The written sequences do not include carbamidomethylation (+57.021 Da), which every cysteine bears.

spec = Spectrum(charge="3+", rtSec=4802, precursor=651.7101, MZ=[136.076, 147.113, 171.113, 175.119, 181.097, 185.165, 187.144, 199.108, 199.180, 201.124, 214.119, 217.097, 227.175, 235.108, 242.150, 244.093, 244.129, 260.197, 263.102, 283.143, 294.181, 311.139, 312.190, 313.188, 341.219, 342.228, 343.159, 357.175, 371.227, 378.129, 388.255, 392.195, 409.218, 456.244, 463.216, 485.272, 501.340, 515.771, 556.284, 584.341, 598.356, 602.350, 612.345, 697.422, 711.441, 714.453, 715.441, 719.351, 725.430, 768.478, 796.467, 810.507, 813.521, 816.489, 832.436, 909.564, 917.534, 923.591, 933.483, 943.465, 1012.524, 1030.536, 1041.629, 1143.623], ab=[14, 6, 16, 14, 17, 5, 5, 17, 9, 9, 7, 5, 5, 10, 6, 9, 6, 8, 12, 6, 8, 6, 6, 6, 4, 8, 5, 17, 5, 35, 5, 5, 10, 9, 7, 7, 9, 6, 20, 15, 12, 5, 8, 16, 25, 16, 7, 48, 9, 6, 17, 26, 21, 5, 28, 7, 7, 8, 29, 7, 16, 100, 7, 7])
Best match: ILKDQLVIPTIYFYAR
Est. probability: 0.50
Other possibilities: IIKDQLVIPTIYFYAR (confidence 0.50)
Mass alone cannot separate the I and L versions.
Fragment annotation, assuming the first: 136.076 imm(Y), 171.113 int. PT-CO, 175.119 y1, 181.097 int. PT-H2O, 199.108 int. PT, 199.180 a2, 227.175 b2, 235.108 int. YA, 242.150 int. QL, 244.093 int. DQ, 244.129 int. KD, 283.143 int. YF-CO, 294.181 int. IPT-H2O, 311.139 int. YF, 312.190 int. IPT, 341.219 int. QLV, 357.175 int. DQL, 392.195 y3-NH3, 409.218 y3, 456.244 int. DQLV, 485.272 int. LKDQ, 515.771 y8^2, 556.284 y4, 598.356 b5, 711.441 b6, 719.351 y5, 810.507 b7, 832.436 y6, 923.591 b8, 933.483 y7, 1012.524 y8-H2O, 1030.536 y8, 1143.623 y9

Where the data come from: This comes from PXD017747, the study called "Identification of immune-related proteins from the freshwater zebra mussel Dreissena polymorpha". Material from Dreissena polymorpha was analysed. Digestion was done with trypsin. The mass spectrometer used for acquisition was Q Exactive HF.